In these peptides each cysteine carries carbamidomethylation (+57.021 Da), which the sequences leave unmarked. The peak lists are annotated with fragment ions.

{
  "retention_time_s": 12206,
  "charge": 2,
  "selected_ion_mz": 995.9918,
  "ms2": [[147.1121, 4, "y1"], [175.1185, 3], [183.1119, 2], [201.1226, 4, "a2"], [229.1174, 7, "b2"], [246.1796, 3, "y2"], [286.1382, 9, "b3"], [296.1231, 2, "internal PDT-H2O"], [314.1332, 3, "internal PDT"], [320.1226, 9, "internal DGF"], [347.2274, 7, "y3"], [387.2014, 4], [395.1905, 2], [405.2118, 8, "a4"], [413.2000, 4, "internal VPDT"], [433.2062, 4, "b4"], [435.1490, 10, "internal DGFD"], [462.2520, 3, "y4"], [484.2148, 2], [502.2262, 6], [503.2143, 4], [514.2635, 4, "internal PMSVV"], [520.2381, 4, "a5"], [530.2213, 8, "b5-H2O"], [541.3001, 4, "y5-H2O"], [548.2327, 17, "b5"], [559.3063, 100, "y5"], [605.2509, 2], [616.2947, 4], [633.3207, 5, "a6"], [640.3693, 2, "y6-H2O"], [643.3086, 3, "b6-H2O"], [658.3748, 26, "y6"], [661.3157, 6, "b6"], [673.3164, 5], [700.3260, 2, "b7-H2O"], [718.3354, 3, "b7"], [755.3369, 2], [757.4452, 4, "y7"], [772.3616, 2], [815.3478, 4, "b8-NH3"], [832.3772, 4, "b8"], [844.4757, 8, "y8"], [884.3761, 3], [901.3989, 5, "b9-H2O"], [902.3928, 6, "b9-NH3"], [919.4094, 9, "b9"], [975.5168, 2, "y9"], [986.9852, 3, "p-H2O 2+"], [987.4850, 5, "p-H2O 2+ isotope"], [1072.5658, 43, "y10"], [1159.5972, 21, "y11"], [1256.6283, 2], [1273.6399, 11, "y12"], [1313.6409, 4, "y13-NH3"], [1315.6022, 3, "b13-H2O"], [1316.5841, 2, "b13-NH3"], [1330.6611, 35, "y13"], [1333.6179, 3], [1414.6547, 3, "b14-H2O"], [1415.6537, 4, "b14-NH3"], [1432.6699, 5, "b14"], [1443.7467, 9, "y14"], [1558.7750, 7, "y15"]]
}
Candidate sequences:
* LDGFDLGNSPMSVVPDTVK: secure, 99%
Mods: none
Elemental formula: C87H139N21O30S
Precursor mass error: -1.4 ppm
Share of listed intensity explained: 91%
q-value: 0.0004
Order not fixed by the main ion series: L1-D2

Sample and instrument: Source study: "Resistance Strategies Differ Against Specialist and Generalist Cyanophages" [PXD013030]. Experimental condition: organism: Synechococcus; treatment: cyanophage infection. The protease used was trypsin. Data were collected with HCD fragmentation on Q Exactive.